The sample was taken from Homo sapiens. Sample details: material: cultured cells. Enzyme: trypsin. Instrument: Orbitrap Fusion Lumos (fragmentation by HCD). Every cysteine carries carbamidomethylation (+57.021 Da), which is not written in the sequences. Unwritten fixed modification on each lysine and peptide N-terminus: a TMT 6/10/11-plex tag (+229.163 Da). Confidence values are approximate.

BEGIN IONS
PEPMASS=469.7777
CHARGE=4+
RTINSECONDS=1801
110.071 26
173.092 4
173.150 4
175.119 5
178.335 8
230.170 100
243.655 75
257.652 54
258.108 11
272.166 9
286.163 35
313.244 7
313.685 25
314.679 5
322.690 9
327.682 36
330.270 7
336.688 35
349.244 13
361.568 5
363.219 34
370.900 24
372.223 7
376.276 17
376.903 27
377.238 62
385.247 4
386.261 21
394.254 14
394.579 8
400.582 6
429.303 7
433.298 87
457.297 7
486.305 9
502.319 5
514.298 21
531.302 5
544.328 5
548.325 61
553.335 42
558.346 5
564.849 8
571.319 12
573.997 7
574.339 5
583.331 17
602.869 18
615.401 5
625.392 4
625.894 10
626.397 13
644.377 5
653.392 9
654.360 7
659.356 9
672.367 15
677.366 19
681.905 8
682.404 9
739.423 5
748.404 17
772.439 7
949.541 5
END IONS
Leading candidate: FHGTVKAEN[Deamidated]GK
Reliability: 99%
Calculated mass: 1875.0823 Da
Cleavages seen: 10 of 10
Protein: Glyceraldehyde-3-phosphate dehydrogenase (GAPDH, P04406)
Location: 56-66
Protein's organism: Homo sapiens
Measured neutral mass: 1875.082 Da
Residues whose order the peaks leave open: none
Peak identities:
230.170,cleaved tag
433.298,y2+
377.238,b1+
548.325,y3+
257.652,b2++
553.335,y6++
327.682,b4-H2O++
286.163,b3++
336.688,b4++
376.903,b6+++
110.071,immonium H
514.298,b2+
677.366,y4+
602.869,y7++
376.276,y1+
748.404,y5+
672.367,b4+
349.244,a1+
571.319,b3+
682.404,y9++ isotope
653.392,y8++
486.305,a2+
659.356,y4-H2O+
681.905,y9++
564.849,b6++
429.303,internal KA
654.360,b4-H2O+
400.582,b7+++
644.377,a4+
531.302,y3-NH3+
615.401,internal GTVK
544.328,y6-H2O++
558.346,internal KAE